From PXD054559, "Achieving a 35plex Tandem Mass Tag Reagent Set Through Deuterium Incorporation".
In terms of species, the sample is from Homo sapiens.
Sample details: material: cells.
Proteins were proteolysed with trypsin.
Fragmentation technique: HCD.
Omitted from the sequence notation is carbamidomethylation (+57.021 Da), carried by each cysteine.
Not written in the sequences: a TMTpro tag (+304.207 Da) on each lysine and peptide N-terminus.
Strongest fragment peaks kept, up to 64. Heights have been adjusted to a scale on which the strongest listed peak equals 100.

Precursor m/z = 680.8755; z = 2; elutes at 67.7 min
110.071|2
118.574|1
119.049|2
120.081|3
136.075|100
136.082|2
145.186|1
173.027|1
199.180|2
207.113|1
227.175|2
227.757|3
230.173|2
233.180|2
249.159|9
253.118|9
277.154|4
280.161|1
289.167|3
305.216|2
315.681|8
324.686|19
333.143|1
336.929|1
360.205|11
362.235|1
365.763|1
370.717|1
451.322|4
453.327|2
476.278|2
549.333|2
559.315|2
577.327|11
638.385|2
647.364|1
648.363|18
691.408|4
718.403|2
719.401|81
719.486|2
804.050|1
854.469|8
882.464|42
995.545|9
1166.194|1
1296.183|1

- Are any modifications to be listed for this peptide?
  No, nothing to report.

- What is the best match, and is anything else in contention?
  - GNTAAYLLYA, very strong

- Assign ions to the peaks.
  136.075 imm. Y, 199.180 internal-LL-28, 227.175 internal-LL, 249.159 internal-YL-28, 253.118 y2, 277.154 internal-YL, 305.216 whole tag, 362.235 b1, 476.278 b2, 549.333 a3, 559.315 b3-18, 577.327 b3, 648.363 b4, 691.408 a5, 719.401 b5, 854.469 a6, 882.464 b6, 995.545 b7

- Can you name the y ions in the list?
  y2.

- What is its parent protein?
  Arginine--tRNA ligase, cytoplasmic (RARS1, P54136), residues 528 to 537.